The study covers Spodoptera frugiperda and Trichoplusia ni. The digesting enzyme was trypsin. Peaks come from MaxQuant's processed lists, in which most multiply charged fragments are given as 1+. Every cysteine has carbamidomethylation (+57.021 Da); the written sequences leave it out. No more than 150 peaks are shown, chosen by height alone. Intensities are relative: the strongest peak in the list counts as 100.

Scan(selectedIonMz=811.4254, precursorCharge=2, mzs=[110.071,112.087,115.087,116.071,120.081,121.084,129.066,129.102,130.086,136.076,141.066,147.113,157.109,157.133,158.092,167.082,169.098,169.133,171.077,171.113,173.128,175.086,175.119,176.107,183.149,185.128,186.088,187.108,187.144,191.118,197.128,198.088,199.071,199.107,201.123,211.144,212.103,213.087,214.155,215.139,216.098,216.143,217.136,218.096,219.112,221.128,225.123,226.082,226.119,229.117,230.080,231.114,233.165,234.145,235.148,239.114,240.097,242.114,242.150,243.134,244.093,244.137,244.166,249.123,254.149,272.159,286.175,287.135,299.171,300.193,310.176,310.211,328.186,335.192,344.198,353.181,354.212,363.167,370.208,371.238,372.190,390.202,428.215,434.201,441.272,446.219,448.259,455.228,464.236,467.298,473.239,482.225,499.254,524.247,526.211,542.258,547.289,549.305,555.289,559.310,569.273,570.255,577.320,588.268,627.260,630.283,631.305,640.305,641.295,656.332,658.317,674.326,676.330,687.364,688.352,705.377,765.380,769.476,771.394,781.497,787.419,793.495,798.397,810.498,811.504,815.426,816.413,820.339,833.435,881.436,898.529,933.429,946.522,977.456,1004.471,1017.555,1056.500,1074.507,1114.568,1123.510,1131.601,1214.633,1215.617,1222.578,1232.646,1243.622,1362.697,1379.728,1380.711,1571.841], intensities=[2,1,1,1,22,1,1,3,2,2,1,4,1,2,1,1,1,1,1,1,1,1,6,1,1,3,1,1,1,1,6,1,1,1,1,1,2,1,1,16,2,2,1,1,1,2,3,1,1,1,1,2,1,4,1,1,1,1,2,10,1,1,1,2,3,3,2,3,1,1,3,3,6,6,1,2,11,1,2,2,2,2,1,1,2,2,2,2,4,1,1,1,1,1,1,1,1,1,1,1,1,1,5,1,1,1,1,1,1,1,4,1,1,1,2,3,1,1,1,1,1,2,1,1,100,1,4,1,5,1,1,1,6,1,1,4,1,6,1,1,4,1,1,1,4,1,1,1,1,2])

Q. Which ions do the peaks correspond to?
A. 147.113 y1, 234.145 y2, 335.192 y3, 464.236 y4, 577.320 y5, 705.377 y6, 833.435 y7, 946.522 y8, 1017.555 y9, 1131.601 y10, 1232.646 y11, 1379.728 y12, 243.134 b2, 390.202 b3, 676.330 b6, 129.102 y1-H2O, 130.086 y1-NH3, 446.219 y4-H2O, 559.310 y5-H2O, 687.364 y6-H2O, 688.352 y6-NH3, 815.426 y7-H2O, 816.413 y7-NH3, 1114.568 y10-NH3, 1214.633 y11-H2O, 1215.617 y11-NH3, 1362.697 y12-NH3, 225.123 b2-H2O, 372.190 b3-H2O, 473.239 b4-H2O, 588.268 b5-NH3, 658.317 b6-H2O, 215.139 a2, 157.133 int AL-CO, 158.092 int NA-CO, 185.128 int AL, 186.088 int NA, 198.088 int TN-H2O, 214.155 int LQ-CO, 216.098 int TN, 221.128 int FT-CO, 231.114 int FT-H2O, 242.150 int LQ, 249.123 int FT, 287.135 int TNA, 299.171 int NAL, 363.167 int FTN, 370.208 int LQQ, 434.201 int FTNA, 499.254 int QQLE, 120.081 immonium F, 121.084 immonium F+i, 216.143 a2+i, 235.148 y2+i, 244.137 b2+i

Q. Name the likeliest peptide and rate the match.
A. ELFTNALQQLETSK
Match confidence: firm, 99%
Lower-ranked matches: none close